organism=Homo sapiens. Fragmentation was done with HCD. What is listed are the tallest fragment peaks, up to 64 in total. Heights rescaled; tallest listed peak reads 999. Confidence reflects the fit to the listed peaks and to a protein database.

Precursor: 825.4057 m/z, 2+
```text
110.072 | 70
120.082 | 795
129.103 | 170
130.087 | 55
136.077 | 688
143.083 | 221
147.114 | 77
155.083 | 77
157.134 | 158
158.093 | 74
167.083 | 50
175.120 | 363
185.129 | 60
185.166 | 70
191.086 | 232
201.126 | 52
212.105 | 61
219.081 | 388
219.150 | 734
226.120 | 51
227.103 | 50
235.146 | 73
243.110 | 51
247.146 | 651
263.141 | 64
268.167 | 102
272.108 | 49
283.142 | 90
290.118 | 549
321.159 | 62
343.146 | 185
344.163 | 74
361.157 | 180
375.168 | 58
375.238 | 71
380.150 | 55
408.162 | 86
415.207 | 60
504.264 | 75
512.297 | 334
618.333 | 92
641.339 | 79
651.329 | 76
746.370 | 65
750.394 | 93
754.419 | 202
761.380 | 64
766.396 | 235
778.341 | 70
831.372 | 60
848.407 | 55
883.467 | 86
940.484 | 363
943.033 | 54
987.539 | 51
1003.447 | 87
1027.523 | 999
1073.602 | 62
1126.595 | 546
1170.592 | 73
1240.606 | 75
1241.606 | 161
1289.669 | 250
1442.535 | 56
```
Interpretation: SMAAYVSGELEHVTR
Estimated probability: 99%
Lower-ranked matches: -
Modified residues: none
Molecular formula: C70H112N20O24S
Precursor mass error: +5.4 ppm
Explained intensity: 54%
Observed mass: 1648.797 Da
Residues the ladder does not order: S1-M2, V13-T14
Identified fragments: H immonium 110.07, Y immonium 136.08, internal AA 143.08, y1-NH3 158.09, y1 175.12, a2 191.09, internal VT 201.13, b2 219.08, internal YV-CO 235.15, internal YV 263.14, b3-H2O 272.11, b3 290.12, b4-H2O 343.15, b4 361.16, y3 375.24, y4 512.30, y5 641.34, y6 754.42, y7 883.47, y8 940.48, y9 1027.52, y10 1126.60, y11 1289.67